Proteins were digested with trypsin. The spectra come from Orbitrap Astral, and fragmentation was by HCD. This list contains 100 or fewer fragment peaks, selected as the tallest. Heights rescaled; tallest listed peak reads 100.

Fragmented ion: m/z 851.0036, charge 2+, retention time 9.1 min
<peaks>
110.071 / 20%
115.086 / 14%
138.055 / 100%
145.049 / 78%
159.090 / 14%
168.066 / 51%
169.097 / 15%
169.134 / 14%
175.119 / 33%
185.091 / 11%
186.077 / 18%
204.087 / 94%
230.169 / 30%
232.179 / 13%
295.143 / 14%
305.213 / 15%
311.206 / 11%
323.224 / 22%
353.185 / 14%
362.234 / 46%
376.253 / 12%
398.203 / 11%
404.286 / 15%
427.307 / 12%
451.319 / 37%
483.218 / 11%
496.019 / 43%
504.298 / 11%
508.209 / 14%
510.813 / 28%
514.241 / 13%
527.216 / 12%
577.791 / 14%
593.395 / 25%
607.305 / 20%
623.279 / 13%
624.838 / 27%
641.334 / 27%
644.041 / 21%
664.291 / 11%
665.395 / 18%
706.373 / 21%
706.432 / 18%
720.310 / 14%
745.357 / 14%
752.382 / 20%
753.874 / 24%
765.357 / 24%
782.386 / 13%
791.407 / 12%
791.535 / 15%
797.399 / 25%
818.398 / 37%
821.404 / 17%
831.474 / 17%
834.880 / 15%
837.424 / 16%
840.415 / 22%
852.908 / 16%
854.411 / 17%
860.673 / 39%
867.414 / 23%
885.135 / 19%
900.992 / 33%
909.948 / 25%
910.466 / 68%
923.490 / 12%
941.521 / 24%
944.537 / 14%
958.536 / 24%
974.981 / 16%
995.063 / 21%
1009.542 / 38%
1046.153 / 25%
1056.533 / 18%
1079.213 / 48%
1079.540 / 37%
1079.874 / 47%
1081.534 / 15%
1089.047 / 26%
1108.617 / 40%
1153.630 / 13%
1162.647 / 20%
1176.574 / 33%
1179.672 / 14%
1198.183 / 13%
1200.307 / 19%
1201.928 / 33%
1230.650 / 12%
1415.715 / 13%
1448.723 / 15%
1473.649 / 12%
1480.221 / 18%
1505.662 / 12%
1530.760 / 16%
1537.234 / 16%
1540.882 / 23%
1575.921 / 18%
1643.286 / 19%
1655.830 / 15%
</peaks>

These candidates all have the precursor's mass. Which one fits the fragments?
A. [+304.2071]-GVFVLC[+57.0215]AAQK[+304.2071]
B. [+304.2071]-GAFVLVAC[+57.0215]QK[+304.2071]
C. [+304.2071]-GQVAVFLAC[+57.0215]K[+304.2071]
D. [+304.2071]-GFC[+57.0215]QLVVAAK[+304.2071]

Candidate D: [+304.2071]-GFC[+57.0215]QLVVAAK[+304.2071]. Matched ions (b and y): 2 for A, 2 for B, 2 for C and 9 for D.

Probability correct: 99%
Labelled peaks: b5 (910.466); b1 (362.234); b7 (1108.617); b6 (1009.542); y1 (451.319); a3 (641.334); y3 (593.395); b4 (797.399); b8-NH3 (1162.647); y5 (791.535); intact tag (305.213); b8 (1179.672)